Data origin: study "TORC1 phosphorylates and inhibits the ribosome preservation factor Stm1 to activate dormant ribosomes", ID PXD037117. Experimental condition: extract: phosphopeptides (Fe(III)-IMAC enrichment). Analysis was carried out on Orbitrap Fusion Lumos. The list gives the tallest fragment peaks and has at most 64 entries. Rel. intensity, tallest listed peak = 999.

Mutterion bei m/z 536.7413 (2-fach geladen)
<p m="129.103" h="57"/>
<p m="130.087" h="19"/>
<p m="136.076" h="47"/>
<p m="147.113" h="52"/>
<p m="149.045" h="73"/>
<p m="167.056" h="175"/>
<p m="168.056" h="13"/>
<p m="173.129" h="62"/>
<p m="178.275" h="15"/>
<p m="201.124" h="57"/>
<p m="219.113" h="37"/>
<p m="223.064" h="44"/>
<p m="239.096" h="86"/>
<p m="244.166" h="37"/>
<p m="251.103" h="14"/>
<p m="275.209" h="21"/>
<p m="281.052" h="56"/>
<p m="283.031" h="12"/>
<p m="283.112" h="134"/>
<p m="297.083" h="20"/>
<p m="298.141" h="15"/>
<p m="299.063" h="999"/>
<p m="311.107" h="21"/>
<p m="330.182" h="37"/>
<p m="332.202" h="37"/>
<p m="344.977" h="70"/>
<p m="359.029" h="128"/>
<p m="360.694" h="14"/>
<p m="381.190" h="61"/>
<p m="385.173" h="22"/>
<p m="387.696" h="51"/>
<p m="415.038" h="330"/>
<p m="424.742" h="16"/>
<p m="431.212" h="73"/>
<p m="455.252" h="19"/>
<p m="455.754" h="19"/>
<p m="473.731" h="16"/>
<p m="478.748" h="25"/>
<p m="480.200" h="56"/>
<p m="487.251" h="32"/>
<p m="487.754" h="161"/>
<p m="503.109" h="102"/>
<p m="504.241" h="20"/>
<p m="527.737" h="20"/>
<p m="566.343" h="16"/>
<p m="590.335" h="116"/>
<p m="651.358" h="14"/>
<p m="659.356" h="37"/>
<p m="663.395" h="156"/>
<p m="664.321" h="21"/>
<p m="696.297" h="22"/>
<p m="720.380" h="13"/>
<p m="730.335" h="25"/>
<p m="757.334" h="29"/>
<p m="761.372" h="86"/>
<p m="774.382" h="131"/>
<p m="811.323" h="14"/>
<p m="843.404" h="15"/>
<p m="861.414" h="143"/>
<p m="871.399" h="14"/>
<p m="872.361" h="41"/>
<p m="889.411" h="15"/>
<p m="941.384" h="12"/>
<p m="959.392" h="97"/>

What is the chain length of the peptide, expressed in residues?
Residue count: 9.

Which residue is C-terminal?
Lysine, written K.

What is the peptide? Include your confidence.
{"LSDS[+79.9663]PSMKK": "firm, 99%"}

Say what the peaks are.
- 129.103: y1-H2O
- 130.087: y1-NH3
- 147.113: y1
- 173.129: a2
- 201.124: b2
- 275.209: y2
- 298.141: b3-H2O
- 330.182: y6-H3PO4++
- 385.173: b4-H3PO4
- 387.696: y7-H3PO4++
- 431.212: y8-H3PO4++
- 480.200: y8++
- 487.754: prec-H3PO4++
- 527.737: prec-H2O++
- 590.335: y5
- 659.356: y6-H3PO4
- 757.334: y6
- 774.382: y7-H3PO4
- 861.414: y8-H3PO4
- 872.361: y7
- 941.384: y8-H2O
- 959.392: y8

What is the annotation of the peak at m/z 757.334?
mz=757.334; ion=y6; description=the last 6 residues (SPSMKK), charge 1+

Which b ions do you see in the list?
b2.

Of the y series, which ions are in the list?
y1, y2, y5, y6, y7 and y8.